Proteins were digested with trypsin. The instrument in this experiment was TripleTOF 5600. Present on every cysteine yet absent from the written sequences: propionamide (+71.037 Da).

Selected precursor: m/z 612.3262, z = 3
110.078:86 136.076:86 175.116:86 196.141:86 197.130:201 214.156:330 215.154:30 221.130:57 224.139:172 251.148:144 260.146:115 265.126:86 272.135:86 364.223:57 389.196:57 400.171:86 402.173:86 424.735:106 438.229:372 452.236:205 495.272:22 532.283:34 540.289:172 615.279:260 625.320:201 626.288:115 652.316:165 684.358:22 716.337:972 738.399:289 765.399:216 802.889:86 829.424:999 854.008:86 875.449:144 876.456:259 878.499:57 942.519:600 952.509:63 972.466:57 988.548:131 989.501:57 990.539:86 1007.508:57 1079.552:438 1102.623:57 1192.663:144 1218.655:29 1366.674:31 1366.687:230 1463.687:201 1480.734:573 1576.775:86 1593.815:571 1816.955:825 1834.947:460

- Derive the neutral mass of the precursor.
  Neutral mass = 3 × (m/z − 1.00728) = 1833.957 Da.

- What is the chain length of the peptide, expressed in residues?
  Its length is 14 residues.

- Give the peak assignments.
  136.08 (imm. Y); 175.12 (y1); 214.16 (a2); 224.14 (b2-H2O); 251.15 (internal LH); 272.14 (y2-NH3); 438.23 (b7-H2O++); 495.27 (b8-NH3++); 540.29 (y8++); 615.28 (y4); 625.32 (b5-H2O); 626.29 (b5-NH3); 716.34 (y5); 738.40 (b6-H2O); 765.40 (b12-NH3++); 829.42 (y6); 875.45 (b7-H2O); 876.46 (b7-NH3); 942.52 (y7); 988.55 (b8-H2O); 1079.55 (y8); 1102.62 (b9-NH3); 1192.66 (y9); 1366.69 (y10); 1463.69 (y11-NH3); 1480.73 (y11); 1576.78 (y12-NH3); 1593.82 (y12)

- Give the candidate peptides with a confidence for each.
  QLLNCLHIITYYNR
Confidence: 0.99
Lower-ranked matches: n/a

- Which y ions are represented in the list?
  y1, y4, y5, y6, y7, y8, y9, y10, y11 and y12.

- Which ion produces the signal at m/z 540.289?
  m/z 540.289 corresponds to y8++, i.e. the last 8 residues (HIITYYNR), charge 2+.